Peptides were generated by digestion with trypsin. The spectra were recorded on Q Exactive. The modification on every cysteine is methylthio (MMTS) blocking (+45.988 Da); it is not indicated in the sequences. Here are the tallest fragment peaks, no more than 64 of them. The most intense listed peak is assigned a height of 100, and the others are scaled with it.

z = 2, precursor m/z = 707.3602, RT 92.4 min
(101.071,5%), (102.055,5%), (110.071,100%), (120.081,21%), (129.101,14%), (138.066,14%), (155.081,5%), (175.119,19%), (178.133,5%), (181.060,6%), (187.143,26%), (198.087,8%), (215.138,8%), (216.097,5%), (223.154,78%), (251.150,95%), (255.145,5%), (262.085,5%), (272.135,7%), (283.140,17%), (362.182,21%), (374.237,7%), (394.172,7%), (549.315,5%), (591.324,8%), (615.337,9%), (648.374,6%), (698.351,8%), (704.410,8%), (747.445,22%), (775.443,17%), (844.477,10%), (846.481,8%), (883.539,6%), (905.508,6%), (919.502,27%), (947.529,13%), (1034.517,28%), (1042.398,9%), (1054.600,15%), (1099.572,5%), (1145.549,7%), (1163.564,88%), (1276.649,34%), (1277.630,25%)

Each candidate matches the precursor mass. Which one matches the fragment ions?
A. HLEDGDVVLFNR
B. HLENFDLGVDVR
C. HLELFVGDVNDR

The peptide is HLEDGDVVLFNR (A).

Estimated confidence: 99%
Assignments: [(110.07, "immonium H"), (251.15, "b2"), (1163.56, "y10"), (223.15, "a2"), (1276.65, "y11"), (1034.52, "y9"), (919.50, "y8"), (747.45, "y6"), (120.08, "immonium F"), (362.18, "b3-H2O"), (175.12, "y1"), (844.48, "y7-H2O"), (698.35, "parent-H2O^2+"), (1145.55, "y10-H2O"), (272.14, "y2-NH3"), (648.37, "y5"), (549.32, "y4"), (102.06, "immonium E")]